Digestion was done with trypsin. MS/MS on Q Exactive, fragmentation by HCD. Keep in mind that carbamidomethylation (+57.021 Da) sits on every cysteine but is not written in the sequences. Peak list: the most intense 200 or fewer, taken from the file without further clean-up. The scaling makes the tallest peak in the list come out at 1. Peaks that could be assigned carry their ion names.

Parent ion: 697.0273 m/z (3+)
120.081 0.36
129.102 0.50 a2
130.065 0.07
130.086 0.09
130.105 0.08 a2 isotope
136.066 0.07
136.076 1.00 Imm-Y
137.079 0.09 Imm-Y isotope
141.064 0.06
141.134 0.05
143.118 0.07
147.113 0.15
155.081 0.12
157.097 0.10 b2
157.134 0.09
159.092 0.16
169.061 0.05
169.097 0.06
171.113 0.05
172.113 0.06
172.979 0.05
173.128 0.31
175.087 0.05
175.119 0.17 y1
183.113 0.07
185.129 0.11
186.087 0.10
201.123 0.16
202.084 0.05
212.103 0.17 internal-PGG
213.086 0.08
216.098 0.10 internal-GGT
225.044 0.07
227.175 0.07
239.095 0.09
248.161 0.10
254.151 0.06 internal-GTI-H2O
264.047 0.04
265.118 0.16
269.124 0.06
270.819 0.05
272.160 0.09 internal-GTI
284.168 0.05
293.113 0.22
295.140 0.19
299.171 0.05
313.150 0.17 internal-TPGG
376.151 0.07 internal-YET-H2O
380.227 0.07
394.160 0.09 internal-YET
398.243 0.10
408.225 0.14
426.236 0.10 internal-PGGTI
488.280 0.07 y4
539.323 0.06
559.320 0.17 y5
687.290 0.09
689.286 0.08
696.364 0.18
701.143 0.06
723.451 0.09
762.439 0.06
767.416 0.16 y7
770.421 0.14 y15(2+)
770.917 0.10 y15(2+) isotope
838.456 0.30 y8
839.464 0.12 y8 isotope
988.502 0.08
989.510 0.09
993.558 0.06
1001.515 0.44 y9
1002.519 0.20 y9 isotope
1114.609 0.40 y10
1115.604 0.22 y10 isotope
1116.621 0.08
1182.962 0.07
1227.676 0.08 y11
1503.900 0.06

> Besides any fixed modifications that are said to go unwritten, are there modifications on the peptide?
None to report.

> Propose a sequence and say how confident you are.
GVYETPGGTILYAAHAALER
ID confidence: confident, 99%

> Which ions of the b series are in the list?
b2.